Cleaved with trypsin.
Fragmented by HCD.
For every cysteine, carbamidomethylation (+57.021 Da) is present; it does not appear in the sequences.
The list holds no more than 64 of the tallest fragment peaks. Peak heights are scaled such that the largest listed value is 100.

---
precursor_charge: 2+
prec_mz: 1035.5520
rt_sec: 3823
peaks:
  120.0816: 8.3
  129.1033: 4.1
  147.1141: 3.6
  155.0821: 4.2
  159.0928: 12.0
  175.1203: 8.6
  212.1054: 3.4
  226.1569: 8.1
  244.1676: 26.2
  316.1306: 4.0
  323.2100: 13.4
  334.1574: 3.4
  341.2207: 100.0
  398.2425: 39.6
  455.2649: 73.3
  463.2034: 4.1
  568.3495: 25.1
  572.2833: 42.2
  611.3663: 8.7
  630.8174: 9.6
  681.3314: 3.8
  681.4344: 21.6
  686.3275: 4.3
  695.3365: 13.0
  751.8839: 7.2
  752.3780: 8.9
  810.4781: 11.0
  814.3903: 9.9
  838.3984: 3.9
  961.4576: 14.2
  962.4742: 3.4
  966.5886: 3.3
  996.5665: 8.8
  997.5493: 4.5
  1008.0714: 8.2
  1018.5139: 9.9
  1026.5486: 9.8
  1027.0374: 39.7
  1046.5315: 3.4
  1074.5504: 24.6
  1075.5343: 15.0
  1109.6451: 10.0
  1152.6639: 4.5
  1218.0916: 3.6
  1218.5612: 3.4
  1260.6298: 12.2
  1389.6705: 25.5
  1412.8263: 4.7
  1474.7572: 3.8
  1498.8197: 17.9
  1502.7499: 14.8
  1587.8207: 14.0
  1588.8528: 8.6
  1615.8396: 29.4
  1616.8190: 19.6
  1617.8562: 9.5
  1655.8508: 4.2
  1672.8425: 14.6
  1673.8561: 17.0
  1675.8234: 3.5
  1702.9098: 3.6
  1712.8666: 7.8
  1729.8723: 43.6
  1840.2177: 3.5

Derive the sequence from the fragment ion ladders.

The precursor is at m/z 1035.5520, its charge is 2+, and its neutral mass is 2069.089 Da.

Reading the y ions from the C-terminus, with water plus a proton (19.018) as the start:
y1 147.1141: +128.0963 = K
y2 244.1676: +97.0535 = P
y3 341.2207: +97.0531 = P
y4 398.2425: +57.0218 = G
y5 455.2649: +57.0224 = G
y6 568.3495: +113.0846 = L/I
y7 681.4344: +113.0849 = L/I
y8 810.4781: +129.0437 = E
y9 996.5665: +186.0884 = W
y10 1109.6451: +113.0786 = L/I
y 1498.8197: +389.1746 = a gap of unknown composition
The gap from the last y ion to the whole peptide (MH+) is 571.28, which corresponds to a gap of unknown composition

The b ions, taken from the N-terminus, build up from a proton (1.007):
b 572.2833: +571.2760 = a gap of unknown composition
b 686.3275: +114.0442 = N
b 814.3903: +128.0628 = Q
b 961.4576: +147.0673 = F
b 1074.5504: +113.0928 = L/I
b 1260.6298: +186.0794 = W
b 1389.6705: +129.0407 = E
b 1502.7499: +113.0794 = L/I
b 1615.8396: +113.0897 = L/I
b 1729.8723: +114.0327 = maybe N, or G + G
(MH+ - H2O) less the final b ion: 322.21 = a gap of unknown composition

So far the sequence reads <gap 571.2760>NQFLWELLGGPPK, with masses in place of the unread parts. Read L as L or I.

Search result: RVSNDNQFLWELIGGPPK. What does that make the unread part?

RVSND weighs 571.271, for the gap of 571.2760.
The peptide's calculated mass is 2069.069 Da.

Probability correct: 99%
Fragment assignments:
147.1141 → y1
244.1676 → y2
341.2207 → y3
398.2425 → y4
455.2649 → y5
568.3495 → y6
681.4344 → y7
810.4781 → y8
996.5665 → y9
1109.6451 → y10
1498.8197 → y13
572.2833 → b5
686.3275 → b6
814.3903 → b7
961.4576 → b8
1074.5504 → b9
1260.6298 → b10
630.8174 → b10(2+)
1389.6705 → b11
695.3365 → b11(2+)
1502.7499 → b12
751.8839 → b12(2+)
1615.8396 → b13
1729.8723 → b15
129.1033 → y1-H2O
226.1569 → y2-H2O
323.2100 → y3-H2O
1712.8666 → b15-NH3
1474.7572 → a12
1026.5486 → parent-H2O(2+)
1027.0374 → parent-NH3(2+)
155.0821 → int(GP)
212.1054 → int(GGP)
316.1306 → int(WE)
120.0816 → Imm-F
159.0928 → Imm-W